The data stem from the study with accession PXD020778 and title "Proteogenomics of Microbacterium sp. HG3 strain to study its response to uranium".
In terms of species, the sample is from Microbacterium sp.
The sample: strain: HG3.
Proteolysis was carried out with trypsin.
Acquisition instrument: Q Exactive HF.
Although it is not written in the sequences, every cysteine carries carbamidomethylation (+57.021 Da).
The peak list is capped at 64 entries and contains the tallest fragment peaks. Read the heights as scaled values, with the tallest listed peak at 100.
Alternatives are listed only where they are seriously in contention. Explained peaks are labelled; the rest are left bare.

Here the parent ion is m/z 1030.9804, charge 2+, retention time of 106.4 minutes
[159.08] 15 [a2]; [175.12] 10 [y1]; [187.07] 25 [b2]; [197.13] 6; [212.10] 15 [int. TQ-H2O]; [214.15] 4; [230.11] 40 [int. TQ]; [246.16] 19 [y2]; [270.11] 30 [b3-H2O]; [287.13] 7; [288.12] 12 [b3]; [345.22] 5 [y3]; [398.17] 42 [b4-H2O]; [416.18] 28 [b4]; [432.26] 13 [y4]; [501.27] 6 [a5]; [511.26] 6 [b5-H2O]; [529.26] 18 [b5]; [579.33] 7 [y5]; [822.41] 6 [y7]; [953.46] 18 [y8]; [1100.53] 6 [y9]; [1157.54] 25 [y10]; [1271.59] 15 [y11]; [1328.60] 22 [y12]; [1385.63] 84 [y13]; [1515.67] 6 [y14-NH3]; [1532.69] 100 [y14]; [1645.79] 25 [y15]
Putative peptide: DATQIFGGNGFMNEFSVAR
Match confidence: near certain, 99%
Chemical formula: C90H133N25O29S
Theoretical neutral mass: 2059.9422 Da
Precursor error: +2.0 ppm
Share of listed intensity explained: 97%
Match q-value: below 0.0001